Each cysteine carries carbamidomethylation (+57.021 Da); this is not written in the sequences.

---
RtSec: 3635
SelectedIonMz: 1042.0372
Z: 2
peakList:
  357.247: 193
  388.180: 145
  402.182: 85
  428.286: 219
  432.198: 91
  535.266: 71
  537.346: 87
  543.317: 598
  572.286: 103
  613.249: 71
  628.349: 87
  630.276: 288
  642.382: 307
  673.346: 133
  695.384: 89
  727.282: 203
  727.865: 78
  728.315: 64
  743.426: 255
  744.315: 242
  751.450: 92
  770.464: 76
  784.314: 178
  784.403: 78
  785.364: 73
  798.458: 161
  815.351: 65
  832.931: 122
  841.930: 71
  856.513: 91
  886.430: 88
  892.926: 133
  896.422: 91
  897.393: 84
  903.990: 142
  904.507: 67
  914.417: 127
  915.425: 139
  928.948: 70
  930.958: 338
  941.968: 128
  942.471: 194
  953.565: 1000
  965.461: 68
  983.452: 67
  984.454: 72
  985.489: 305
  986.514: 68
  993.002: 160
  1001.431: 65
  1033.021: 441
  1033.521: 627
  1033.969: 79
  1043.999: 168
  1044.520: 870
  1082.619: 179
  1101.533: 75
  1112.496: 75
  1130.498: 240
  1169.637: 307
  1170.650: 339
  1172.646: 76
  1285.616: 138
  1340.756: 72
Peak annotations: 357.247: y_3 +PIK, 428.286: y_4 +A, 543.317: y_5 +D, 642.382: y_6 +V, 743.426: y_7 +T, 856.513: y_8 +L, 953.565: y_9 +P, 1082.619: y_10 +E, 1169.637: y_11 +S, 841.930: y_16^2, 941.968: y_18^2 +AE, 630.276: b_6, 744.315: b_7 +N, 914.417: b_9 +GL, 1130.498: b_11 +SE, 832.931: y_16-H2O^2, 613.249: b_6-NH3, 727.282: b_7-NH3, 784.314: b_8-NH3, 896.422: b_9-H2O, 897.393: b_9-NH3, 983.452: b_10-H2O, 1112.496: b_11-H2O, 886.430: a_9, 1033.021: parent-H2O^2, 1033.521: parent-NH3^2, 915.425: b_9 13C, 942.471: y_18^2 13C, 984.454: b_10-H2O 13C, 1170.650: y_11 13C
Best candidate: VTAENDNGLSEPLTVDAPIK (confident)
PTMs: none | Molecular formula: C89H147N23O34 | Theoretical neutral mass: 2082.0481 Da | Mass error: +5.6 ppm | Bond coverage: 13 of 19 | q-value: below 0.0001 | Measured neutral mass: 2082.060 Da

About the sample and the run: The material is from Adineta vaga. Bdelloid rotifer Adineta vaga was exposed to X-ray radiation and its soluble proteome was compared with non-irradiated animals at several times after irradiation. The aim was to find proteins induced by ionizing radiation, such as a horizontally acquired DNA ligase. Experimental condition: material: whole animal soluble protein extract. Enzyme: trypsin. The spectra were recorded on timsTOF Pro.